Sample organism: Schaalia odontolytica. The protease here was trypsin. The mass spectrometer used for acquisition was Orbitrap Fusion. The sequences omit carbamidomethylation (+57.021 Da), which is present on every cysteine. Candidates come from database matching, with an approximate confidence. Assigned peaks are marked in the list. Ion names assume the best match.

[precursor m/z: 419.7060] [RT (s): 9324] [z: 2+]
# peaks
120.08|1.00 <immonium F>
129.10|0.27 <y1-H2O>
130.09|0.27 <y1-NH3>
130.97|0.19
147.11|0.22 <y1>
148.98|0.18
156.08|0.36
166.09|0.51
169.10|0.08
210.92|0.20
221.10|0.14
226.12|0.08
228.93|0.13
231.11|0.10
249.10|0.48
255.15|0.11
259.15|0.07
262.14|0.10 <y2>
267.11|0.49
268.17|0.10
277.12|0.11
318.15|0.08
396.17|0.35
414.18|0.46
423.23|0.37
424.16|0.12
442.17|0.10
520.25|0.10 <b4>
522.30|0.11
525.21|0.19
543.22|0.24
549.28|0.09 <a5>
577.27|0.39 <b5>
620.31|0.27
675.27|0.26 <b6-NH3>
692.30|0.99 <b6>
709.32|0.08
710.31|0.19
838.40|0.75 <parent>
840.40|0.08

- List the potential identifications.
  RFDTGDK
Certainty: 0.85

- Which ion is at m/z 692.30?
  m/z 692.30, ion b6, the first 6 residues (RFDTGD), charge 1+.